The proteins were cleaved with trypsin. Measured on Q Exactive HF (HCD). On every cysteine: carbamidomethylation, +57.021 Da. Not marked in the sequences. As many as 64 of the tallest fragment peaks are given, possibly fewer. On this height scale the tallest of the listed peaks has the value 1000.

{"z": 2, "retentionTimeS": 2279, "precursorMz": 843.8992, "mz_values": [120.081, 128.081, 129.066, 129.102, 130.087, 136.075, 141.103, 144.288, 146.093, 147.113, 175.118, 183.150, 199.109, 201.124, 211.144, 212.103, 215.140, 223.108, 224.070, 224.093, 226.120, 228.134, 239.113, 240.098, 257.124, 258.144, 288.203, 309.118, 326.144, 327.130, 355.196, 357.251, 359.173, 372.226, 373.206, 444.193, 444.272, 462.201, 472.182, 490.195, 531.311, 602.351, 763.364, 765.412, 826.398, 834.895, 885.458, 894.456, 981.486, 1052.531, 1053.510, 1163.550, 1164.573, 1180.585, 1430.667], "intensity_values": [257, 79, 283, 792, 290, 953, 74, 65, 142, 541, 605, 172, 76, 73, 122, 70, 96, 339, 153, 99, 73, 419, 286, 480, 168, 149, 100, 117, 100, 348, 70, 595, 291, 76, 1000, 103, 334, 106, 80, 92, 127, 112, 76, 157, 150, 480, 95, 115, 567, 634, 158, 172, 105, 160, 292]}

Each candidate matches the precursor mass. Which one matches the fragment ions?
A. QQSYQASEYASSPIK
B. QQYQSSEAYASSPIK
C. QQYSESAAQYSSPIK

QQSYQASEYASSPIK (A).

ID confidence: high
Matched peaks: Imm-Y (136.075); y1-H2O (129.102); y10 (1052.531); y3 (357.251); y9 (981.486); y1 (147.113); b2-NH3 (240.098); precursor-H2O(2+) (834.895); b3-NH3 (327.130); y13 (1430.667); y1-NH3 (130.087); b2-H2O (239.113); y11-NH3 (1163.550); PI-CO internal (183.150); b2 (257.124); y11 (1180.585); y7 (765.412); y5 (531.311); PI internal (211.144); y8 (894.456); y6 (602.351); b3-H2O (326.144); b4-NH3 (490.195)